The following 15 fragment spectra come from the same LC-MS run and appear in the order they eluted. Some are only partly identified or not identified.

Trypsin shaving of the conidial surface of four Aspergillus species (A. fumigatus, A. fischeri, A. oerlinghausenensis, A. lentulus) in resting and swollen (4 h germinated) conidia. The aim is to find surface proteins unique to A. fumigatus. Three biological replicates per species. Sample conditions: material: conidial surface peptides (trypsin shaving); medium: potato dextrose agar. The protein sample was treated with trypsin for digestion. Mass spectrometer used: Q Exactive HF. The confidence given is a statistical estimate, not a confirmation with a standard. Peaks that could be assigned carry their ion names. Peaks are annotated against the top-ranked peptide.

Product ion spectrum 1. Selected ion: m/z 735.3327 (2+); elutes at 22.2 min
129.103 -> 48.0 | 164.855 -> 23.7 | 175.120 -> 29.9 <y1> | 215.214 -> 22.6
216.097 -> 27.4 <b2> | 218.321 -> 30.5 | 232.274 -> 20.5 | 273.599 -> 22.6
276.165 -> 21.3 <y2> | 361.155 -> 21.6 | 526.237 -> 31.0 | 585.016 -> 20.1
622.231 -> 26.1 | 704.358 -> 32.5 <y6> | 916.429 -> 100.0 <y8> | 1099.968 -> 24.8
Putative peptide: SQSNHPDIEGETR
Probability: 90%
Lower-ranked matches: none found
Elemental formula: C58H92N20O25; Error: -2.3 ppm; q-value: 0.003; Neutral mass: 1468.651 Da; Specificity: one end was not made by the enzyme; Order not fixed by the main ion series: S1-Q2, S3-H5, P6-D7, I8-E11

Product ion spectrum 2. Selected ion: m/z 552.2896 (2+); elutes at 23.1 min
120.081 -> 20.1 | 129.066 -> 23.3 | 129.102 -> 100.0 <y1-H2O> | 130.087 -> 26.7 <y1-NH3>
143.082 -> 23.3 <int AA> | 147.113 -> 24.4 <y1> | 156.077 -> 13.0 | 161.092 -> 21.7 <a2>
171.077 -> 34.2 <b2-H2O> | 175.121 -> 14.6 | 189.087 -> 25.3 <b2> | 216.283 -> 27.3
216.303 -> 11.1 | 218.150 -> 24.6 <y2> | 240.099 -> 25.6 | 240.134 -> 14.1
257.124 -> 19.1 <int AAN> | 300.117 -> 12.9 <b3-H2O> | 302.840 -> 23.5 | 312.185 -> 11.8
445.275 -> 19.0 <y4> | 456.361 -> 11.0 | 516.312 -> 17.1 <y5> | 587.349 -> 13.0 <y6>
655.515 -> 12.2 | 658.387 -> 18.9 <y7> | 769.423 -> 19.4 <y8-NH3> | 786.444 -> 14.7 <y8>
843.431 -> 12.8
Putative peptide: TSEQAAANIAK
Probability: 99%
Lower-ranked matches: none found
Elemental formula: C45H78N14O18; Error: +2.5 ppm; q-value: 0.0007; Neutral mass: 1102.565 Da; Specificity: one end was not made by the enzyme; Order not fixed by the main ion series: T1-S2, N8-I9

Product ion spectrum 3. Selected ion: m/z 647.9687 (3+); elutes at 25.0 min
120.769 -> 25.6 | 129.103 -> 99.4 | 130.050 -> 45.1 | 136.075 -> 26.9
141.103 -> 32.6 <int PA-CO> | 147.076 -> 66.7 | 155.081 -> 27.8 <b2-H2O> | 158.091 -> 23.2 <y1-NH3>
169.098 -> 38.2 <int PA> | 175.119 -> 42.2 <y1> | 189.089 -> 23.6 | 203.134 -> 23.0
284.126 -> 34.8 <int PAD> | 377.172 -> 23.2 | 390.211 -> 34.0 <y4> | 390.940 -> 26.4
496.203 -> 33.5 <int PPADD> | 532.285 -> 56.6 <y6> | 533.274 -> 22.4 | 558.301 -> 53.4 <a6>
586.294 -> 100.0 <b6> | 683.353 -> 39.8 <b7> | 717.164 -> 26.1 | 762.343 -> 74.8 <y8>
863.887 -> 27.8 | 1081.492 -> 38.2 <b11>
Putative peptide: ATRGAEPPADDVDDAAGASR
Probability: 90%
Lower-ranked matches: none found
Elemental formula: C77H124N26O33; Error: +1.0 ppm; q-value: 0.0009; Protein match: Small glutamine-rich tetratricopeptide repeat-containing protein 2 (ALT_8260, A0AAN5YHK8); Neutral mass: 1940.884 Da; Specificity: one end was not made by the enzyme; Order not fixed by the main ion series: A1-E6, P8-D11, G17-S19

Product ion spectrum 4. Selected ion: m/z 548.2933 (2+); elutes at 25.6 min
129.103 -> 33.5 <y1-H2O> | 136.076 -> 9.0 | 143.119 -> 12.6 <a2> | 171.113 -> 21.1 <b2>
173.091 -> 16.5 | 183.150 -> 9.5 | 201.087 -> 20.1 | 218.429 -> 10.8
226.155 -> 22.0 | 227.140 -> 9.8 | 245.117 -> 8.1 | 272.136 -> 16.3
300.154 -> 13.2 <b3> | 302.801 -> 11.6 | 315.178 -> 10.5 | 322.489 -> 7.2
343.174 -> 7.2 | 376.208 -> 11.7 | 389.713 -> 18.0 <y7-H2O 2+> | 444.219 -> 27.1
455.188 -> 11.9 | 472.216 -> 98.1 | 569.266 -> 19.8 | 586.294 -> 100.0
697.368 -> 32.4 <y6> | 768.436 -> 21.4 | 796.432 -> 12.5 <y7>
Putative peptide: GLEVHGLENK
Probability: 75%
Lower-ranked matches: none found
Neutral mass: 1094.572 Da

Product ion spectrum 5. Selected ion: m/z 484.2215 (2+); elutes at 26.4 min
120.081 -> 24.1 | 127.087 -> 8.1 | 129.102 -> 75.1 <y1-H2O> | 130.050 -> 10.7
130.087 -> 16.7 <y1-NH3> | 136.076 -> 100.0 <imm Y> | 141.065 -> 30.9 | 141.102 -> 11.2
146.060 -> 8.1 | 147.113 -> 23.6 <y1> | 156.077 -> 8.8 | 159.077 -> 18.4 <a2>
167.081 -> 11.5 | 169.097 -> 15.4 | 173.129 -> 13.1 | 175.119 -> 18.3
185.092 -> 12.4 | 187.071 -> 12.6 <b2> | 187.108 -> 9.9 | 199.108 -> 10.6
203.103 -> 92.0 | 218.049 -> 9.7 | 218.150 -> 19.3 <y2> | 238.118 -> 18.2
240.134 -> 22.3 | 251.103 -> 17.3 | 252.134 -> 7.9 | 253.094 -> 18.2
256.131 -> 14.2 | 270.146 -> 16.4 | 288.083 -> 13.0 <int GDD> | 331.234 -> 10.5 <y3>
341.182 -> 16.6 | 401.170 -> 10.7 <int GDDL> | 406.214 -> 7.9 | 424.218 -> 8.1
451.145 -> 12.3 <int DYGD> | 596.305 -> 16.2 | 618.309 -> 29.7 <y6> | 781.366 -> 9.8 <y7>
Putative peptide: ADYGDDLAK
Probability: 99%
Lower-ranked matches: none found
Elemental formula: C41H62N10O17; Error: -1.0 ppm; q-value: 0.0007; Neutral mass: 966.428 Da; Specificity: one end was not made by the enzyme; Order not fixed by the main ion series: A1-D2, G4-D6

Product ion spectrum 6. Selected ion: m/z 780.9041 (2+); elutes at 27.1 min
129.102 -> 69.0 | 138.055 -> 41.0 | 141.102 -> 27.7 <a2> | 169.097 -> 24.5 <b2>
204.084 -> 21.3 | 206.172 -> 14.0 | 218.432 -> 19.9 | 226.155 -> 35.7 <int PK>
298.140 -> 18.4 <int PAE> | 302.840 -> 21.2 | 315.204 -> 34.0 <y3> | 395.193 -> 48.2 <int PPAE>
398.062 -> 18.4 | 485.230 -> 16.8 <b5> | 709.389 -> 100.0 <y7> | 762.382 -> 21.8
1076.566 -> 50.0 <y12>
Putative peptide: APTSQPAGAAPPAEPKA
Probability: 90%
Lower-ranked matches: none found
Elemental formula: C68H109N19O23; Error: -0.5 ppm; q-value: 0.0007; Neutral mass: 1559.794 Da; Specificity: one end was not made by the enzyme; Order not fixed by the main ion series: A1-P2, T3-Q5, P6-A10, P11-E14, P15-A17

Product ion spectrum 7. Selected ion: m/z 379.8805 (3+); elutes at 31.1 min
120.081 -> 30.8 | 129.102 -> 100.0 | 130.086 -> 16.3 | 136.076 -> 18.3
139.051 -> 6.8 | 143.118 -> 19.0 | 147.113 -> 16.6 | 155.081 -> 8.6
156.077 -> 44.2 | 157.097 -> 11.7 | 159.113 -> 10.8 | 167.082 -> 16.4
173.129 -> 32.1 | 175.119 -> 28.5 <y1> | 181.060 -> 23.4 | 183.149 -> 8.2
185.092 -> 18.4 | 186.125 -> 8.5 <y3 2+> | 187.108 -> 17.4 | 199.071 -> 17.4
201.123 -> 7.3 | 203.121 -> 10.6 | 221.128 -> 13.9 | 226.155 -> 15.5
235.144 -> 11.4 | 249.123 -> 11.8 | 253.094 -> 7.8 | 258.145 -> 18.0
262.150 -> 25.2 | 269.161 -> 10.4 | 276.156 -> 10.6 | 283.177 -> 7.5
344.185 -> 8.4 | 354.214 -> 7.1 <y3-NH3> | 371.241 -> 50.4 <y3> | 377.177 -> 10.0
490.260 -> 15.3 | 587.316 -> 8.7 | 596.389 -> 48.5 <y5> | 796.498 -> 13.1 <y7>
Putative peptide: EDPSLPKPVR
Probability: 65%
Lower-ranked matches: none found
Neutral mass: 1136.620 Da

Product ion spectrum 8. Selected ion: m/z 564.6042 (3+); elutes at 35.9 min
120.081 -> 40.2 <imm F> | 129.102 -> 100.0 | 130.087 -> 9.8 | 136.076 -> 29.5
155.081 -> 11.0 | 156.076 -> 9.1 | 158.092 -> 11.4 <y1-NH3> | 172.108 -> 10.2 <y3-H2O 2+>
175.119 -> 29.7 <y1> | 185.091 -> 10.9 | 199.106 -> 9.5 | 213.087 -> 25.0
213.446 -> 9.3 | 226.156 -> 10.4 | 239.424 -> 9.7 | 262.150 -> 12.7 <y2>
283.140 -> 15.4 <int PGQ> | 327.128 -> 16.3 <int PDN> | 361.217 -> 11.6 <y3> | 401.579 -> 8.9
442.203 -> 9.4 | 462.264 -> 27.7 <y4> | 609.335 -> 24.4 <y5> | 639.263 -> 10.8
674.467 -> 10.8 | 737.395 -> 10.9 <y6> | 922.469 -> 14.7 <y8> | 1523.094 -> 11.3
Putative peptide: STPDNASPGQQFTVSR
Probability: 90%
Lower-ranked matches: none found
Elemental formula: C70H110N22O27; Error: -0.2 ppm; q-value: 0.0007; Neutral mass: 1690.791 Da; Specificity: one end was not made by the enzyme; Order not fixed by the main ion series: S1-P8, G9-Q10

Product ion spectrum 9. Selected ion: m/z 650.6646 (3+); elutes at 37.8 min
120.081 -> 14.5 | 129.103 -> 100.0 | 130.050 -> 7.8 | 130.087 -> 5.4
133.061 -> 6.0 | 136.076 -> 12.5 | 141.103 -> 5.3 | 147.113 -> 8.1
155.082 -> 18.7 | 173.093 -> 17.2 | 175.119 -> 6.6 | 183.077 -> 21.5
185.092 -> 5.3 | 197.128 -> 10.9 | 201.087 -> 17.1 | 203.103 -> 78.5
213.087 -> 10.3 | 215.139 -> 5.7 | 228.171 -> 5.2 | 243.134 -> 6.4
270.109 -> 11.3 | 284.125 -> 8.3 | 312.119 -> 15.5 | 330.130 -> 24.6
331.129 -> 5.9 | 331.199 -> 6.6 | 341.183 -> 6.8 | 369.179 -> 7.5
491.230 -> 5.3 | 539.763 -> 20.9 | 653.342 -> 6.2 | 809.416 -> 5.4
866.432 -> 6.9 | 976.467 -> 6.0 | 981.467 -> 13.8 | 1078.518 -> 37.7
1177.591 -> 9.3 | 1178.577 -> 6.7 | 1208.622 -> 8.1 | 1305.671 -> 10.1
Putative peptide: unidentified
Neutral mass: 1948.972 Da

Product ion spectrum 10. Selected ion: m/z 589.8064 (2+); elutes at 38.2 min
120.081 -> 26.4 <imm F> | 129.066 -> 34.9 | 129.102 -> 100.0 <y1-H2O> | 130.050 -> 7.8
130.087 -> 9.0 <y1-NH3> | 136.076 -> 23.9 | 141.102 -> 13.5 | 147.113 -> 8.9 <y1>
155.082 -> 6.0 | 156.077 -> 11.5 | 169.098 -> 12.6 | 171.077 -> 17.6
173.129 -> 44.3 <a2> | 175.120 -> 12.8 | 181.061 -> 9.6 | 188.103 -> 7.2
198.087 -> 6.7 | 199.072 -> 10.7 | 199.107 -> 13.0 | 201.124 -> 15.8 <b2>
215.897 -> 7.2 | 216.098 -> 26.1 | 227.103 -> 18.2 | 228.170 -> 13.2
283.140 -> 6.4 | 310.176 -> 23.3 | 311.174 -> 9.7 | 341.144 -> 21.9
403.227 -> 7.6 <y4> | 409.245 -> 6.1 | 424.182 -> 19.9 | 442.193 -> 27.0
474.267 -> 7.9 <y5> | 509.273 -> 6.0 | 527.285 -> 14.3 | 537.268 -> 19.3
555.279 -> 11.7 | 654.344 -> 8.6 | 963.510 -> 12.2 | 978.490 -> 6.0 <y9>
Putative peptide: TVEEFVAGAQK
Probability: 85%
Lower-ranked matches: none found
Elemental formula: C52H83N13O18; Error: +0.3 ppm; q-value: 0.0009; Neutral mass: 1177.598 Da; Order not fixed by the main ion series: T1-V2, E3-V6, G8-Q10

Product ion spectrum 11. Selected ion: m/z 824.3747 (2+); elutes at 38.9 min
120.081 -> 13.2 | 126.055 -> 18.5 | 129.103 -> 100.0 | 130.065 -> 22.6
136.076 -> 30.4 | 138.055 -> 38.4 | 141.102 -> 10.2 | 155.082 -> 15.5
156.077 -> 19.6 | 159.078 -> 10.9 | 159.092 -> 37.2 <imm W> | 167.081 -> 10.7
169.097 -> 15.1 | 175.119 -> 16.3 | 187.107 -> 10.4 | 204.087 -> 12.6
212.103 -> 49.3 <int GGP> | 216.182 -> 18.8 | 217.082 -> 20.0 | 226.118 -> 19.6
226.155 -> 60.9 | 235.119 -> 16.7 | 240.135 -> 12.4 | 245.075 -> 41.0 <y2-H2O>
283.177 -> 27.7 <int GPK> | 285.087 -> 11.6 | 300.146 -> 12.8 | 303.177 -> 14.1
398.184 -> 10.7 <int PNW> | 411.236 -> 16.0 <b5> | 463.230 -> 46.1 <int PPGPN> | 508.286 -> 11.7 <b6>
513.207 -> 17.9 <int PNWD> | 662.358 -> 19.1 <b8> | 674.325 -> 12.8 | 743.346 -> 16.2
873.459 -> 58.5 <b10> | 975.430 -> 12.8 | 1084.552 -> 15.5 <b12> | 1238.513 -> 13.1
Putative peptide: AGGPKPPGPNPNWDED
Probability: 90%
Lower-ranked matches: none found
Elemental formula: C72H102N20O25; Error: +1.4 ppm; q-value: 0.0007; Neutral mass: 1646.735 Da; Specificity: one end was not made by the enzyme; Order not fixed by the main ion series: A1-K5, P7-G8, P9-N10, P11-N12, W13-D16

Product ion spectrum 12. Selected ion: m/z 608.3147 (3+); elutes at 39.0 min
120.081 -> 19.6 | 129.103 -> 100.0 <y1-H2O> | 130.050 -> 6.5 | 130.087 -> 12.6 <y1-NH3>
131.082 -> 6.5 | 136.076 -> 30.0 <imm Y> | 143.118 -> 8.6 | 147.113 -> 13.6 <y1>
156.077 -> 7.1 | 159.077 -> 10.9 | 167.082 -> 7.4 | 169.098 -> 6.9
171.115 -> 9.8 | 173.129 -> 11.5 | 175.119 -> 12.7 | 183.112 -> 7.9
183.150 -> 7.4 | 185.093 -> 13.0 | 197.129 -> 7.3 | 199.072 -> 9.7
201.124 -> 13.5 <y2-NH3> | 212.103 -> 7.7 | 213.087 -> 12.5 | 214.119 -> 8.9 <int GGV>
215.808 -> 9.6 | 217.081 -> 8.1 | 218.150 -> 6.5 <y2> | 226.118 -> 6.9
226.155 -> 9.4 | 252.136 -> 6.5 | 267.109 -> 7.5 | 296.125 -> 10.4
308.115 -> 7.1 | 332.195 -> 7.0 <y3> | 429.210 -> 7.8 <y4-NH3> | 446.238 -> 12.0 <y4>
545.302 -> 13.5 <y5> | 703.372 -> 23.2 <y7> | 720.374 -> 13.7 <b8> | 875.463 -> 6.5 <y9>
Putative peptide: YKGGVSGALDTASAVNNAK
Probability: 90%
Lower-ranked matches: none found
Elemental formula: C77H127N23O28; Error: +0.1 ppm; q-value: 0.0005; Neutral mass: 1821.922 Da; Specificity: one end was not made by the enzyme; Order not fixed by the main ion series: Y1-A8, L9-D10, T11-A12, S13-A14

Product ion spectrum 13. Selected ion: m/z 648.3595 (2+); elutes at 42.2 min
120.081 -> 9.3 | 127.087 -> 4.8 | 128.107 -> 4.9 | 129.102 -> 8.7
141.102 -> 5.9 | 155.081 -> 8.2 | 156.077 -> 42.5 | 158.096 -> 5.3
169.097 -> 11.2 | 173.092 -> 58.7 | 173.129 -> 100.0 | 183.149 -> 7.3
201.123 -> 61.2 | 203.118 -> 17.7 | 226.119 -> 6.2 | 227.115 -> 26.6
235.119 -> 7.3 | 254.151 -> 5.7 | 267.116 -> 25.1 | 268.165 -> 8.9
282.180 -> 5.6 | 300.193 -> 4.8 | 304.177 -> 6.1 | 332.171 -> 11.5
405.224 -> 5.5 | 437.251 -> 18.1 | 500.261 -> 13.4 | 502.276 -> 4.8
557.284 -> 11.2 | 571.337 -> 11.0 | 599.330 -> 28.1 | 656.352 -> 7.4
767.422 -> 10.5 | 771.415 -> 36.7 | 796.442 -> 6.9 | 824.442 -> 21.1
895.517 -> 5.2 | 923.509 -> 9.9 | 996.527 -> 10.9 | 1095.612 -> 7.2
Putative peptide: unknown
Neutral mass: 1294.704 Da

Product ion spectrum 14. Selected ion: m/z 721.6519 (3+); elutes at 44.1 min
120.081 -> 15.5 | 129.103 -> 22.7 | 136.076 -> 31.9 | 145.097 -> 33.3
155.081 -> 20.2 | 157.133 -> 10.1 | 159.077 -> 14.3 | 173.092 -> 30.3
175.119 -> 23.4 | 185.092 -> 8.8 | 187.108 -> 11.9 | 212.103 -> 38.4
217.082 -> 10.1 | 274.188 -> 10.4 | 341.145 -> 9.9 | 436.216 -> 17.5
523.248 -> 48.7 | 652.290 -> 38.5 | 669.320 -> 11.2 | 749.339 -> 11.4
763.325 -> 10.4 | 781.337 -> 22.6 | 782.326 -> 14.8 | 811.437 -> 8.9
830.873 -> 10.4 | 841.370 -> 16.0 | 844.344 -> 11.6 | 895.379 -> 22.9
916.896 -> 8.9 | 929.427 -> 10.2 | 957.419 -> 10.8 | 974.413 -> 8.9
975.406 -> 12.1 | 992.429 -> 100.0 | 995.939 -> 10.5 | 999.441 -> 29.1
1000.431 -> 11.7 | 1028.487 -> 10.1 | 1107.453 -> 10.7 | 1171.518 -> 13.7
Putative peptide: none found
Neutral mass: 2161.934 Da

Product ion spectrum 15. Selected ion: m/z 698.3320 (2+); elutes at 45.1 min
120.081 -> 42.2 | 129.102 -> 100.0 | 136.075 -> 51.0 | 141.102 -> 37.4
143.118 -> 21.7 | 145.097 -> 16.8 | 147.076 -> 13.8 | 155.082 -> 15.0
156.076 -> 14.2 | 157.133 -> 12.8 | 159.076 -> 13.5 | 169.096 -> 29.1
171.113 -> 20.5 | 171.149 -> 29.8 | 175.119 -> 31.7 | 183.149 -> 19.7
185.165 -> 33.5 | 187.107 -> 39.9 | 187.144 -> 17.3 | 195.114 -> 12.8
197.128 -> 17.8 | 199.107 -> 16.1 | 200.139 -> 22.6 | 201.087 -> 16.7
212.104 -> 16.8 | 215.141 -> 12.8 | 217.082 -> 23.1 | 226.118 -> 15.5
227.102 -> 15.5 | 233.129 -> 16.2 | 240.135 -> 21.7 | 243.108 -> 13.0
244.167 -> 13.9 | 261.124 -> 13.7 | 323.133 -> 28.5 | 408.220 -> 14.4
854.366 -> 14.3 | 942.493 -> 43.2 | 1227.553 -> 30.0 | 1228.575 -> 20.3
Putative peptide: unidentified
Neutral mass: 1394.649 Da